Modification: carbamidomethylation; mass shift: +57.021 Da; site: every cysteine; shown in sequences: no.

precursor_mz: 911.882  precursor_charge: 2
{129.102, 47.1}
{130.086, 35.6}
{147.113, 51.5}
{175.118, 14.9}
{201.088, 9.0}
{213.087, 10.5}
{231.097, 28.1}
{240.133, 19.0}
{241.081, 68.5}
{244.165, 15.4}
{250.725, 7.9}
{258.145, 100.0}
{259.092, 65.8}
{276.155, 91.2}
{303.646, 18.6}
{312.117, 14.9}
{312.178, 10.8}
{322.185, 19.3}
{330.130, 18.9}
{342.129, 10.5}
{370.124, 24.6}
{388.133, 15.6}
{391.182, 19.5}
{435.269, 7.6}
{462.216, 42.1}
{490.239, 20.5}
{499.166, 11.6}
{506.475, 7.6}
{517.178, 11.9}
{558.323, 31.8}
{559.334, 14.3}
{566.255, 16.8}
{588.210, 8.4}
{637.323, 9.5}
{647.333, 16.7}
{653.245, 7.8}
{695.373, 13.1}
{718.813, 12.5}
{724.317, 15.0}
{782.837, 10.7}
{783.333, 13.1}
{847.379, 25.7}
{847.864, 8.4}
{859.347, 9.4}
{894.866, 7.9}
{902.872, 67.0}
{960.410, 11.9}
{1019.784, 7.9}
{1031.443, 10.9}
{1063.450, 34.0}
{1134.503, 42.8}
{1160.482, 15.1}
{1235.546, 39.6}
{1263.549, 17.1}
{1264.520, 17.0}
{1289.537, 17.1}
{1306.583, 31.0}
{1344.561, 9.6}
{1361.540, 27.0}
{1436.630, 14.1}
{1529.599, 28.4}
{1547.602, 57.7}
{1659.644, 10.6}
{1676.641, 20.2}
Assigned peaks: y1 (147.113), y2 (276.155), y3 (391.182), y4 (462.216), y7 (847.379), y9 (1063.450), y10 (1134.503), y11 (1235.546), y12 (1306.583), y14^2 (782.837), b2 (259.092), b3 (388.133), b4 (517.178), b5 (588.210), b12 (1361.540), b14 (1547.602), b15 (1676.641), y1-18 (129.102), y1-17 (130.086), y2-18 (258.145), y12-17 (1289.537), b2-18 (241.081), b3-18 (370.124), b4-18 (499.166), b14-18 (1529.599), b15-17 (1659.644), a2 (231.097), p-18^2 (902.872), internal EA (201.088), internal EEA-18 (312.117), internal EEA (330.130), y14^2 isotope (783.333)
Call: EEEEATASERNDADEK
ID confidence: 99%
Alternatives: none
PTMs: none
Chemical formula: C70H111N21O36
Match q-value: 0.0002
Source protein: G patch domain-containing protein 4 (GPATCH4, Q5T3I0)
Protein positions: 213-228
Observed mass: 1821.749 Da
Order not fixed by the main ion series: S8-E9, R10-D12

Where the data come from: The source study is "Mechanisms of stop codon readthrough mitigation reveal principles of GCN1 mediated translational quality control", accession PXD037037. Species listed for the study: Caenorhabditis elegans and Homo sapiens. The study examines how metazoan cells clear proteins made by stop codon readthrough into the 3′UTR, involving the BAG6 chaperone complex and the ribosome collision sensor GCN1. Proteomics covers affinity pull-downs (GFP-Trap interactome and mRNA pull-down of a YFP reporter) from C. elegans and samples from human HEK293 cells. Protease: trypsin. Instrument used: Q Exactive HF. Fragmentation used: HCD.